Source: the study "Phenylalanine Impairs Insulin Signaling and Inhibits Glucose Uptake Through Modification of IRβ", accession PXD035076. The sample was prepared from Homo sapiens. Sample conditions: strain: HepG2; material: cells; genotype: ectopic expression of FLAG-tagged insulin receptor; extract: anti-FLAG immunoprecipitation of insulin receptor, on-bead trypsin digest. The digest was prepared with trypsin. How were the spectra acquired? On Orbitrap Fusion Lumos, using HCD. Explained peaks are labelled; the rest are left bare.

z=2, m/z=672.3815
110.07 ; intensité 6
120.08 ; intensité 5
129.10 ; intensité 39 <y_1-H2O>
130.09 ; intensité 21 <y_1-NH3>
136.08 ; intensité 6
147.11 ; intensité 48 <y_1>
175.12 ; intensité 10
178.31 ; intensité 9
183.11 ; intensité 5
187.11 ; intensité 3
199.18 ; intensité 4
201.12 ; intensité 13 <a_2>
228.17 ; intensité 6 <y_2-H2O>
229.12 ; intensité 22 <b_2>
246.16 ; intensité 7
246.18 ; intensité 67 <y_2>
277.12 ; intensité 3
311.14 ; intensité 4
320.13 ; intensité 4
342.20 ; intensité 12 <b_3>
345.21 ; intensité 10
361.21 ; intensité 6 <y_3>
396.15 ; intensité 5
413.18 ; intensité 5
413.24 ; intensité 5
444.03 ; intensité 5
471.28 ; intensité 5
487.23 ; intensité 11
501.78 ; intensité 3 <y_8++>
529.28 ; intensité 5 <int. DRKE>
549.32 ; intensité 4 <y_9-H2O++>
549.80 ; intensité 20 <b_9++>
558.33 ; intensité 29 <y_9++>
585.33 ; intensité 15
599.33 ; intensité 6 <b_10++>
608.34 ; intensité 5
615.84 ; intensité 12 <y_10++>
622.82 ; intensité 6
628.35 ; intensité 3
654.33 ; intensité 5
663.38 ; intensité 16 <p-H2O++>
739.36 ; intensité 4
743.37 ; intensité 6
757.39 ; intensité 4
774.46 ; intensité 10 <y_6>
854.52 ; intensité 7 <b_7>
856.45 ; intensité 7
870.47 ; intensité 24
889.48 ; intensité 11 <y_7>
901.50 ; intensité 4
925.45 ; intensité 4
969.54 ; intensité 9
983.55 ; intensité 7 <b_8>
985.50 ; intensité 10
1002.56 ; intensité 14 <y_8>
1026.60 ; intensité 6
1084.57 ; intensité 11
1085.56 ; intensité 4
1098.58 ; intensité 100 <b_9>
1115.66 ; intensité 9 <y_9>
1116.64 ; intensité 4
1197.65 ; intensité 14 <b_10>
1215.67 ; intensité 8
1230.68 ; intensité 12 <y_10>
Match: IDLLDRKEDVK
Estimated confidence: 99%
PTMs: none
Chemical formula: C58H102N16O20
Monoisotopic mass: 1342.7456 Da
Precursor error: +2.1 ppm
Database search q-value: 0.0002
Precursor neutral mass: 1342.748 Da